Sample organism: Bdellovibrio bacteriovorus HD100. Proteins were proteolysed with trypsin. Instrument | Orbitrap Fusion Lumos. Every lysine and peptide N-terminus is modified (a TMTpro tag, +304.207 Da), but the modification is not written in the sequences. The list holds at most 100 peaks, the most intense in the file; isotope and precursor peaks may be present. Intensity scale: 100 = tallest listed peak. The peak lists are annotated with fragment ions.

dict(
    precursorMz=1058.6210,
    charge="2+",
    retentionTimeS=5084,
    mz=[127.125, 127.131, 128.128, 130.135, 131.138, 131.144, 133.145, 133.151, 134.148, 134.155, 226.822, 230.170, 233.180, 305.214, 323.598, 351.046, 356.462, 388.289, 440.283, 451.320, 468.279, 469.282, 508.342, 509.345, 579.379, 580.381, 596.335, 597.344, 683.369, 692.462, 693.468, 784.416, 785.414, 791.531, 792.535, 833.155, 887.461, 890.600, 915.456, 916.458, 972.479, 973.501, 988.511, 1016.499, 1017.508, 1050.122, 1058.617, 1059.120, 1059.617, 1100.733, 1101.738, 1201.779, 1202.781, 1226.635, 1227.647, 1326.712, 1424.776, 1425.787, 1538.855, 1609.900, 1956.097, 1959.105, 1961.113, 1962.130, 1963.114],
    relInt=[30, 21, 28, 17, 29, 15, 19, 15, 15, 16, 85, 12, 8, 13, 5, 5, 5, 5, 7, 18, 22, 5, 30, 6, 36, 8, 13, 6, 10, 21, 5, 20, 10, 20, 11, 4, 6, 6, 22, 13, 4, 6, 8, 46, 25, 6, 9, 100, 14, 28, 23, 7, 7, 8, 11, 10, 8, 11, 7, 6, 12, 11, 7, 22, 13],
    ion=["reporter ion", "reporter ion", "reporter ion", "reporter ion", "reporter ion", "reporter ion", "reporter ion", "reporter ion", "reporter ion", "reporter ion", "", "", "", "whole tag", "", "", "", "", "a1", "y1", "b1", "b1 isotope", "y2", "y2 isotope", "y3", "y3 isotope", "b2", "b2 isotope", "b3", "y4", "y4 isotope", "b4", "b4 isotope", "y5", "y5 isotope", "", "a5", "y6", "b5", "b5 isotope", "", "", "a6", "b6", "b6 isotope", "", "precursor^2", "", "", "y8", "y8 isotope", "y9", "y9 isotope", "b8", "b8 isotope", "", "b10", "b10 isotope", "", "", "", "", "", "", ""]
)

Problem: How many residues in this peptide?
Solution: Residues: 14.

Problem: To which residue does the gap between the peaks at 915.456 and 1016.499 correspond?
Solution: The observed gap, 101.043, agrees with the residue mass of threonine (T), 101.048.

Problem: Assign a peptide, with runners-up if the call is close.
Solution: YQSTMTPLVVIAGK (prob. 99%)

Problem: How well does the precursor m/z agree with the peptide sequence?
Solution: Using the theoretical m/z of 1058.6202, one obtains an error of +0.7 ppm.